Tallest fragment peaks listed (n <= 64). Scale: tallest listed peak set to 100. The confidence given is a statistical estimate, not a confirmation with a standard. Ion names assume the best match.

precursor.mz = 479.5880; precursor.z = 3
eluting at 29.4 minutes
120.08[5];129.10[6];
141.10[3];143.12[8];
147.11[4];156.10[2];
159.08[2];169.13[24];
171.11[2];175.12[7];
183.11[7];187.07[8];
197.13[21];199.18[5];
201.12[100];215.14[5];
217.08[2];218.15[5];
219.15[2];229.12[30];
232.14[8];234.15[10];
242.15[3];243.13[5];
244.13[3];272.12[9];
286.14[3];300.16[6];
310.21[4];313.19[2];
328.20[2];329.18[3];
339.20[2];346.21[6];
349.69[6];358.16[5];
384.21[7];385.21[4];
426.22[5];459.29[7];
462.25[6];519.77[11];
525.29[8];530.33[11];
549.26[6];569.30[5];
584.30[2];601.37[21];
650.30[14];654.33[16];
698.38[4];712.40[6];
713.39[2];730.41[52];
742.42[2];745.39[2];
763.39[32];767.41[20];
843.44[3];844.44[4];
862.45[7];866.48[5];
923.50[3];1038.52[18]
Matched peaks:
175.12	y1+
426.22	y3+
525.29	y4+
654.33	y5+
767.41	y6+
384.21	y6++
866.48	y7+
923.50	y8+
462.25	y8++
1038.52	y9+
519.77	y9++
569.30	y10++
229.12	b2+
300.16	b3+
201.12	a2+
143.12	AV-CO internal
159.08	DA-CO internal
171.11	AV internal
187.07	DA internal
215.14	IE-CO internal
243.13	IE internal
272.12	VN[+0.9840]G internal
286.14	DAV internal
Peptide: IDAVN[+0.9840]GVIEVNHR (secure, 99%)
Mods: deamidation on N5
Calculated mass: 1435.7419 Da
Cleavages seen: 10 of 12
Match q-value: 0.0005
Protein's organism: Caenorhabditis elegans
Observed mass: 1435.742 Da
Order taken from the database: I1-D2, N11-H12

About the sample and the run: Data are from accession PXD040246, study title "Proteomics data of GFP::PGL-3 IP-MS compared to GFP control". Sample: Caenorhabditis elegans. Experimental condition: material: embryos; treatment: heat stress (26 °C); extract: GFP-Trap immunoprecipitation. Enzyme used for proteolysis: trypsin. The peptide ions were fragmented by HCD; the mass spectrometer was Orbitrap Exploris 480.